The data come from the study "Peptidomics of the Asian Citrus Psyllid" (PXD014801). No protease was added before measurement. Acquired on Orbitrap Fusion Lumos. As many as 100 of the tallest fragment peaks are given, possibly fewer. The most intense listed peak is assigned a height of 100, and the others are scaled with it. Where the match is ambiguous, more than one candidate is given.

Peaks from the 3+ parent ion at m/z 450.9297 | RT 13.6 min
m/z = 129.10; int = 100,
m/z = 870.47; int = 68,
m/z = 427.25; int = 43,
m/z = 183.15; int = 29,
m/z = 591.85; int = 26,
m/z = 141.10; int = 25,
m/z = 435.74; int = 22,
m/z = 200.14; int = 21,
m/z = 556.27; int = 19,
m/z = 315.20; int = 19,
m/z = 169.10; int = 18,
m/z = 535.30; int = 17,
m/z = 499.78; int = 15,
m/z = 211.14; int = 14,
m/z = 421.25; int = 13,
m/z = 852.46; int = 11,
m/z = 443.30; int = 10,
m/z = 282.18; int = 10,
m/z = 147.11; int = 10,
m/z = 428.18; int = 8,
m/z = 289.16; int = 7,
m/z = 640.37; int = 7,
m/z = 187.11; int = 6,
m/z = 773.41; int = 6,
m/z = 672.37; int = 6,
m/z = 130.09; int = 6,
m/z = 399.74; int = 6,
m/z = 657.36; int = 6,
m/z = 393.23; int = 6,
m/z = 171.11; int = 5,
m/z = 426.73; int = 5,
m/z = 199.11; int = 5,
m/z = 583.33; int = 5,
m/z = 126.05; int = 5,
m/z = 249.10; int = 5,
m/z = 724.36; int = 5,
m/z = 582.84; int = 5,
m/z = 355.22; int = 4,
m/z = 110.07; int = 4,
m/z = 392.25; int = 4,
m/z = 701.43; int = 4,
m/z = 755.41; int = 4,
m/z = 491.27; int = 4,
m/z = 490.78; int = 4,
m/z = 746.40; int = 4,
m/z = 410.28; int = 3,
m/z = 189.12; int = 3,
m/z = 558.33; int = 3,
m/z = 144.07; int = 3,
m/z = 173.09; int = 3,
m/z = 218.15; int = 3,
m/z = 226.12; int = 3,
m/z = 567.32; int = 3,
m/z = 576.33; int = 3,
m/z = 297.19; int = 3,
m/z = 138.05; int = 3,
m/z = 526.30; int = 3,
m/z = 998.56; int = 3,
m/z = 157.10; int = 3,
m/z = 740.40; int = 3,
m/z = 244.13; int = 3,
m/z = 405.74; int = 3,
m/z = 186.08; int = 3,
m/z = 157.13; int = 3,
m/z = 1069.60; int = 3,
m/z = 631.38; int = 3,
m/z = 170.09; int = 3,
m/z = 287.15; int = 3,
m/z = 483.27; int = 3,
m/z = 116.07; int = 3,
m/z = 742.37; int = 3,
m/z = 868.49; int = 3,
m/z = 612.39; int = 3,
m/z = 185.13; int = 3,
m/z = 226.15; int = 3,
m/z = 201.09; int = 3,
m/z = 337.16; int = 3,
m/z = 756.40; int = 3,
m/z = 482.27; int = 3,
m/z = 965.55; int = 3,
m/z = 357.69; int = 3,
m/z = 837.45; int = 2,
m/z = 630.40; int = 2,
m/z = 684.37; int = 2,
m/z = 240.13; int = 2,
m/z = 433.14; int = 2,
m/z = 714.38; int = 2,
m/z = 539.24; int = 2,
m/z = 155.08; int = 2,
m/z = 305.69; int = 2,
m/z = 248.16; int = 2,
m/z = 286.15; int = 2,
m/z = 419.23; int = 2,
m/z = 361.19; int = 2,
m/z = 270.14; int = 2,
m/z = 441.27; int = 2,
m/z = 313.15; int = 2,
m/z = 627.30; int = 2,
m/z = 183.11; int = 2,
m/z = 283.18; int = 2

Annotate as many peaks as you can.
147.11 = y(1) +K | 218.15 = y(2) +A | 315.20 = y(3) +P | 443.30 = y(4) +K | 558.33 = y(5) +D | 672.37 = y(6) +N | 773.41 = y(7) +T | 870.47 = y(8) +P | 435.74 = y(8)++ | 998.56 = y(9) +K | 499.78 = y(9)++ | 1069.60 = y(10) +A | 535.30 = y(10)++ | 591.85 = y(11)++ +L | 640.37 = y(12)++ +P | 427.25 = y(12)+++ | 169.10 = b(2) +AP | 282.18 = b(3) +L | 567.32 = b(11)++ | 129.10 = y(1)-H2O | 130.09 = y(1)-NH3 | 200.14 = y(2)-H2O | 297.19 = y(3)-H2O | 755.41 = y(7)-H2O | 852.46 = y(8)-H2O | 426.73 = y(8)-H2O++ | 490.78 = y(9)-H2O++ | 491.27 = y(9)-NH3++ | 526.30 = y(10)-H2O++ | 582.84 = y(11)-H2O++ | 583.33 = y(11)-NH3++ | 141.10 = a(2) | 157.13 = internal LA-CO | 171.11 = internal PT-CO | 183.15 = internal PL-CO | 185.13 = internal LA | 199.11 = internal PT | 211.14 = internal PL | 226.15 = internal KP | 244.13 = internal DK | 313.15 = internal PTN | 410.28 = internal PLAK | 428.18 = internal PTND | 556.27 = internal PTNDK

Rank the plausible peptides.
- APLAKPTNDKPAK (prob. 99%)